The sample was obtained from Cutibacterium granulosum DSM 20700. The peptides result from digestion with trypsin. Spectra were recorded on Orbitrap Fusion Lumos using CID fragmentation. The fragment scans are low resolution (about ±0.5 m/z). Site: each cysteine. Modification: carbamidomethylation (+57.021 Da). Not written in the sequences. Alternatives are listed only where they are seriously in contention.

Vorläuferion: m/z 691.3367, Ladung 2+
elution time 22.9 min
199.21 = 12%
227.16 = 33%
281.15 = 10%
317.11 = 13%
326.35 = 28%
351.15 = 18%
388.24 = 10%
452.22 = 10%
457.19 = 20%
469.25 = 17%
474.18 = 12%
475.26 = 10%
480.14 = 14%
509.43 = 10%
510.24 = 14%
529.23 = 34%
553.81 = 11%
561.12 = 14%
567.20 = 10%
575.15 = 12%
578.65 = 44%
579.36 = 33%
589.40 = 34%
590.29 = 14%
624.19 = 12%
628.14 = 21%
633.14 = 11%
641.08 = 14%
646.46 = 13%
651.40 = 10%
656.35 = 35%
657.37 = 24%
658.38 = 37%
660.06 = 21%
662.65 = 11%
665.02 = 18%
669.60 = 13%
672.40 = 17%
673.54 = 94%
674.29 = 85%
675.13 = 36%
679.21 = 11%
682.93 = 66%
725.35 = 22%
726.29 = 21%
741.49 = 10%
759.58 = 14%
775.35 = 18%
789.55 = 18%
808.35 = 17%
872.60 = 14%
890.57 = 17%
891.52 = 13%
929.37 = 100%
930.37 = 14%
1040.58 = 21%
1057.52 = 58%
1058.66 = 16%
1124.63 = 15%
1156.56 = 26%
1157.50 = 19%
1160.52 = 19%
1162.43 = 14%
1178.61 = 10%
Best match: EQSM[+15.9949]TVTGGSALGK, probability 0.99
Modifications: oxidation on M4 | Precursor mass error: +2.4 ppm | Intensity explained: 24% | Backbone bonds with an ion: 6 of 13 | Stretches of unproven order: E1-Q2, S3-M4, V6-T7, G8-S10, A11-L12, G13-K14
Assigned peaks: a3 or y3 (317.11) | y4 (388.24) | y5-H2O (457.19) | b4-H2O (474.18) | b5-H2O (575.15) | y7 (589.40) | y7 13C (590.29) | y8-H2O (672.40) | b6-H2O (674.29) | b6-H2O 13C (675.13) | b7-H2O (775.35) | y9 (789.55) | y10 (890.57) | y12 (1124.63) | b12-H2O (1160.52) | b12 (1178.61)